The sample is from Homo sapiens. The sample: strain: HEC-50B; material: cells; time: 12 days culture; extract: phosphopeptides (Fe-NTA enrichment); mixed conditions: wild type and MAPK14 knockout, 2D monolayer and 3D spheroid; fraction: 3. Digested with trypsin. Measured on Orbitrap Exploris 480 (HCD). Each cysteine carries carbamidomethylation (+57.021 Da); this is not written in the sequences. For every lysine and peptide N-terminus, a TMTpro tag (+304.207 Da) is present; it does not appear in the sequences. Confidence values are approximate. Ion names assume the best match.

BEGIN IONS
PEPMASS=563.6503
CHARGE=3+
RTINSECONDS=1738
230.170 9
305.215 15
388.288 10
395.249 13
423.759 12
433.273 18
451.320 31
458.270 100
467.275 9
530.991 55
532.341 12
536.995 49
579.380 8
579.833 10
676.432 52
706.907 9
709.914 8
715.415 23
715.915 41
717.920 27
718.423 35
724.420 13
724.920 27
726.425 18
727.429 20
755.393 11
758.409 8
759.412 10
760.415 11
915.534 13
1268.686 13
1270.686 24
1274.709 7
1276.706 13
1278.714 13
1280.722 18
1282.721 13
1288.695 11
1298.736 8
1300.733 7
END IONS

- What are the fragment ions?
  * 451.320 = y1 +K
* 579.380 = y2 +Q
* 676.432 = y3 +P
* 433.273 = b1 +Q
* 532.341 = b2 +V
* 395.249 = b4(2+) +TR
* 423.759 = b5(2+) +G
* 915.534 = b6-H3PO4
* 458.270 = b6-H3PO4(2+)
* 530.991 = precursor-H3PO4(3+)
* 305.215 = cleaved tag

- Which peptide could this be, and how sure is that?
  1) QVTRGS(+79.97)PQK (prob. 0.99)